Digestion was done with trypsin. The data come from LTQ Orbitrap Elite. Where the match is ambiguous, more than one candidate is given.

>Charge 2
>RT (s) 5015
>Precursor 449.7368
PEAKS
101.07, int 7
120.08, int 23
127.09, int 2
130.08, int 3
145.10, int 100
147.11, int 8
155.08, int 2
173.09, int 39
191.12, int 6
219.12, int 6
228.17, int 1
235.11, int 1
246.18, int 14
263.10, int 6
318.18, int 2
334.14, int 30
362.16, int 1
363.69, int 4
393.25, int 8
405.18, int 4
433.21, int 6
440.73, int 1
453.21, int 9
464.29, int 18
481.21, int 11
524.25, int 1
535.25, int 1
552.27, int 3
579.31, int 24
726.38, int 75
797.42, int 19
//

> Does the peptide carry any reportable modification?
The answer is no.

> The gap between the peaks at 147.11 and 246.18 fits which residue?
That is a gap of 99.07, so it matches valine (V) (residue mass 99.07).

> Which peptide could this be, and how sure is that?
1. TAFDAFVK (confidence 99%)

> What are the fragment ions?
ion	m/z
imm. F	120.08
y(1)-17	130.08
a(2)	145.10
y(1)	147.11
b(2)-18	155.08
b(2)	173.09
y(2)-18	228.17
int(FD-28)	235.11
y(2)	246.18
int(FD)	263.10
int(AFV)	318.18
int(AFD)	334.14
y(6)^2	363.69
y(3)	393.25
int(DAFV)	433.21
prec-18^2	440.73
y(4)	464.29
int(FDAF)	481.21
y(5)	579.31
y(6)	726.38
y(7)	797.42

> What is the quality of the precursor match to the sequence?
The error is -0.6 ppm, given a calculated m/z of 449.7371.

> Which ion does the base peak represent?
m/z 145.10 corresponds to a(2), i.e. the first 2 residues (TA), charge 1+, minus CO.

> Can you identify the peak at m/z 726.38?
Assignment for m/z 726.38: y(6), i.e. the last 6 residues (FDAFVK), charge 1+.